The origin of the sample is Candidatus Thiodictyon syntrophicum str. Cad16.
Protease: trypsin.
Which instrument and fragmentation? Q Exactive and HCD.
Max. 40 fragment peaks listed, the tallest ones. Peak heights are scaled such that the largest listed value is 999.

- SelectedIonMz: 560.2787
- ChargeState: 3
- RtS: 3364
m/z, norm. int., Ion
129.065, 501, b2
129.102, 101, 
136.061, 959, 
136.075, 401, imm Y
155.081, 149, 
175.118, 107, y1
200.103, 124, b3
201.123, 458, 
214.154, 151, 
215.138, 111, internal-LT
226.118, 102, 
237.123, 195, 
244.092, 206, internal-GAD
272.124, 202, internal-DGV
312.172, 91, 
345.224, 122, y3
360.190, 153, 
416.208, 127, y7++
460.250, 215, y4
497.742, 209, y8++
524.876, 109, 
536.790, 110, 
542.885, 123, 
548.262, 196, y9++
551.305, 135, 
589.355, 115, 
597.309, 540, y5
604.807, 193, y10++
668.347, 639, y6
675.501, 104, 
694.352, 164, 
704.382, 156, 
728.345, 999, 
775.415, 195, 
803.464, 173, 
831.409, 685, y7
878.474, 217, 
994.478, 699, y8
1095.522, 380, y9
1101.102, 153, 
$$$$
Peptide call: AGADGVLTYYAHDVAR
Confidence: 99%
Other contenders: none in contention
Modifications: none; Chemical formula: C74H111N21O24; Mass error: +1.9 ppm; Intensity explained: 53%; Protein: Delta-aminolevulinic acid dehydratase (THSYN_25610, A0A2K8UEM3); Organism: Candidatus Thiodictyon; Observed mass: 1677.814 Da